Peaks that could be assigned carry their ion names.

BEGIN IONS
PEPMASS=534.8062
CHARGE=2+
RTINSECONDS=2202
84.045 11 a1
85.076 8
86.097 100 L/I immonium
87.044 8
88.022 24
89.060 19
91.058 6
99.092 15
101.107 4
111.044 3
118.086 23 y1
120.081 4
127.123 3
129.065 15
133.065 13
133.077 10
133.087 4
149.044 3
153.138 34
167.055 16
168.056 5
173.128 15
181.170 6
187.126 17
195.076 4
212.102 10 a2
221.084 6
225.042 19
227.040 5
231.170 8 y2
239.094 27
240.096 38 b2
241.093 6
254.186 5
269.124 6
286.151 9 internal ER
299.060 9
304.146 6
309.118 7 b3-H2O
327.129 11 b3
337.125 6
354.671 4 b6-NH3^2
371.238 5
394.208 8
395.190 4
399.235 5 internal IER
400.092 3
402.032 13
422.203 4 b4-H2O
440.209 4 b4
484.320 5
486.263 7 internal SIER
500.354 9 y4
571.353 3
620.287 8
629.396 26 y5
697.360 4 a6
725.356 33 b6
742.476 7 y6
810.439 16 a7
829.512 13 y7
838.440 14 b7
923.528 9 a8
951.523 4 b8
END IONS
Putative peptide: [Gln->pyro-Glu]-QQSIERLLV [0.99]
Modified residues: cyclisation to pyroglutamate on the N-terminus | Formula: C47H81N13O15 | Calculated mass: 1067.5975 Da | Bond coverage: 7 of 8 | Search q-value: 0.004 | Source protein: NHP2-like protein 1 (SNU13, P55769) | Taxon: Homo sapiens | Precursor neutral mass: 1067.598 Da

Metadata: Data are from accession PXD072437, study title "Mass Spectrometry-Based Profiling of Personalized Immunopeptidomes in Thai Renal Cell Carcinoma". The origin of the sample is Homo sapiens. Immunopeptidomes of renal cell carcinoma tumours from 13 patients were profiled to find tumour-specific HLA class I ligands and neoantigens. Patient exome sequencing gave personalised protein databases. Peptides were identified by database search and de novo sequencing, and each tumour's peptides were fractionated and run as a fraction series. Conditions of this sample: material: kidney tumour tissue; clinical group: renal cell carcinoma; extract: HLA class I immunopeptides (W6/32 immunoprecipitation); fraction: 7. No digest: the peptides were measured without adding a protease. Recorded on Q Exactive HF.